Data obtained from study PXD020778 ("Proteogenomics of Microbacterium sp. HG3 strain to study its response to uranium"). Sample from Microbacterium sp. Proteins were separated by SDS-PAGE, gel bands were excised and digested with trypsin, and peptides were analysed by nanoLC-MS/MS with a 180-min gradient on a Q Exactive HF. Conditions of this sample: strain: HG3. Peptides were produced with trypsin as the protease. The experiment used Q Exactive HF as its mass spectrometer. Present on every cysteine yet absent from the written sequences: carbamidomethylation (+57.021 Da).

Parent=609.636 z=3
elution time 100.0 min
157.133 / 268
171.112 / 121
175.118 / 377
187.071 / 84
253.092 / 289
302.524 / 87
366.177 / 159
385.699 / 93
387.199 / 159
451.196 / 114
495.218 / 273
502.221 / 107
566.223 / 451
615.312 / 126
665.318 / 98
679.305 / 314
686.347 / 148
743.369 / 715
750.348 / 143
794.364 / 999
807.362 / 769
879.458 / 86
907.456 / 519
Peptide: DHLELGELLGAIDM(ox)ER [0.65]; else DHLEIGEILGAIDM(ox)ER [0.25]; else DHLEIGELLGAIDM(ox)ER [0.10]
These differ only by I and L, which have the same mass.
Fragment ions, taking the likeliest candidate: 175.118 is y1; 451.196 is y3; 566.223 is y4; 679.305 is y5; 750.348 is y6; 807.362 is y7; 253.092 is b2; 366.177 is b3; 495.218 is b4; 665.318 is b6; 794.364 is b7; 907.456 is b8; 387.199 is y3-CH4SO; 502.221 is y4-CH4SO; 615.312 is y5-CH4SO; 686.347 is y6-CH4SO; 743.369 is y7-CH4SO; 879.458 is a8; 171.112 is internal LG; 187.071 is internal GE